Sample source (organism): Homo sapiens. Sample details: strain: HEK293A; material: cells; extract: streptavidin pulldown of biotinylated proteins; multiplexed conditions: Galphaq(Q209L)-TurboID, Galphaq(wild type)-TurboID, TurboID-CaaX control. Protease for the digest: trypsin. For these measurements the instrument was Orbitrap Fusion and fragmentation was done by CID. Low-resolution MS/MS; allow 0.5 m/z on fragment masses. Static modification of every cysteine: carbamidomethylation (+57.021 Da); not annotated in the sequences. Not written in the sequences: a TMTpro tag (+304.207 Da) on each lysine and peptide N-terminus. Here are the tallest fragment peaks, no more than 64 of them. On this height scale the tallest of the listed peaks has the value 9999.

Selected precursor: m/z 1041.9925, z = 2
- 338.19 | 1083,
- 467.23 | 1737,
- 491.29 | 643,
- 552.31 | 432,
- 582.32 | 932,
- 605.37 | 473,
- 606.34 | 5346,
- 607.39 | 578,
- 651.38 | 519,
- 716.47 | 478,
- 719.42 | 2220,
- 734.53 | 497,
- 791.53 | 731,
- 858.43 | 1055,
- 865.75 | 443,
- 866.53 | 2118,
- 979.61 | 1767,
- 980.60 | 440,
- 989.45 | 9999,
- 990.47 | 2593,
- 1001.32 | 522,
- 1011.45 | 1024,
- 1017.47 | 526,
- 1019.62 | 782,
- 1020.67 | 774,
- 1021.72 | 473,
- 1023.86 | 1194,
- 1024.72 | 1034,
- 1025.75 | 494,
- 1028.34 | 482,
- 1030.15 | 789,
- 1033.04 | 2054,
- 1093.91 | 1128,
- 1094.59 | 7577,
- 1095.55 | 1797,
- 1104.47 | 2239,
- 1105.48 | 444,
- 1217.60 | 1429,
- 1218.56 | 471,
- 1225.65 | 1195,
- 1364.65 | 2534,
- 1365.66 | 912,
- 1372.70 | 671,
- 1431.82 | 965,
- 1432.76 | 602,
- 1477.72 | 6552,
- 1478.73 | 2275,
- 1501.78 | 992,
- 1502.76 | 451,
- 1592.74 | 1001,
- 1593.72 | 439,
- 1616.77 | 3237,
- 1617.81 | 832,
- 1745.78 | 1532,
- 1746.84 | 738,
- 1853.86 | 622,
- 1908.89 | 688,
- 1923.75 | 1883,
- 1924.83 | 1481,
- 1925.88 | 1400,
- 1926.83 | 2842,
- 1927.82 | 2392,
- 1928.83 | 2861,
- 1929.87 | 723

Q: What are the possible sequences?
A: GEDIFLDMFEDEYR (confidence 99%)

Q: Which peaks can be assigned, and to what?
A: y2 = 338.19, y3 = 467.23, b2 = 491.29, y4 = 582.32, b3 = 606.34, b3 isotope = 607.39, b4 = 719.42, y6 = 858.43, b5 = 866.53, b6 = 979.61, b6 isotope = 980.60, y7 = 989.45, y7 isotope = 990.47, precursor-H2O++ = 1033.04, b7 = 1094.59, b7 isotope = 1095.55, y8 = 1104.47, y8 isotope = 1105.48, y9 = 1217.60, y9 isotope = 1218.56, b8 = 1225.65, y10 = 1364.65, y10 isotope = 1365.66, b9 = 1372.70, y11 = 1477.72, y11 isotope = 1478.73, b10 = 1501.78, b10 isotope = 1502.76, y12 = 1592.74, y12 isotope = 1593.72, b11 = 1616.77, b11 isotope = 1617.81, b12 = 1745.78, b12 isotope = 1746.84, b13 = 1908.89

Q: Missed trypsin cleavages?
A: No missed sites.

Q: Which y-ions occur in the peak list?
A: y2, y3, y4, y6, y7, y8, y9, y10, y11 and y12.

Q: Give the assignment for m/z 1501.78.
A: Identity of m/z 1501.78: b10 - the first 10 residues (GEDIFLDMFE), charge 1+.

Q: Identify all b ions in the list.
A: b2, b3, b4, b5, b6, b7, b8, b9, b10, b11, b12 and b13.